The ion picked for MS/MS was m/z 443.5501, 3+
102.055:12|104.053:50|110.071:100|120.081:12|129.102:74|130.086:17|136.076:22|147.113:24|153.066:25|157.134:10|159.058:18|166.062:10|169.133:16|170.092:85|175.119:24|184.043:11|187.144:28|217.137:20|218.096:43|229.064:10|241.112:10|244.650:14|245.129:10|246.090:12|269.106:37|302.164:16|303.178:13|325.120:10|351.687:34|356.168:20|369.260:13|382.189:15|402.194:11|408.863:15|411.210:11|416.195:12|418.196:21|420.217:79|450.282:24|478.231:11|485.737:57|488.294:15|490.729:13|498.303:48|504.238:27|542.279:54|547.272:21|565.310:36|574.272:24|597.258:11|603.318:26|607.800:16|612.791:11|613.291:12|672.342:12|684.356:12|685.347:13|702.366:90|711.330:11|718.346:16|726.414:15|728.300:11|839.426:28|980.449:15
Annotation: imm M (104.053); imm H (110.071); imm F (120.081); y1-H2O (129.102); y1-NH3 (130.086); y1 (147.113); a2 (218.096); b2-NH3 (229.064); internal MH-CO (241.112); b2 (246.090); internal MH (269.106); y5(2+) (351.687); internal LMH (382.189); y6-H2O(2+) (411.210); y6(2+) (420.217); y3 (450.282); y7(2+) (485.737); y8(2+) (542.279); y4 (565.310); y9(2+) (607.800); y5-H2O (684.356); y5-NH3 (685.347); y5 (702.366); y6 (839.426)
Suggested sequence: NMLMHHDRFK (confidence 0.99)
Modified residues: none | Calculated mass: 1327.6278 Da | Share of listed intensity explained: 54% | Neutral mass: 1327.628 Da | Order not fixed by the main ion series: R8-F9

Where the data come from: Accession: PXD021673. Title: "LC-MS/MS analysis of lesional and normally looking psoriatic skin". organism=Homo sapiens. Sample details: material: healthy skin; clinical group: healthy volunteer. Digest: trypsin. For these measurements the instrument was Q Exactive and fragmentation was done by HCD.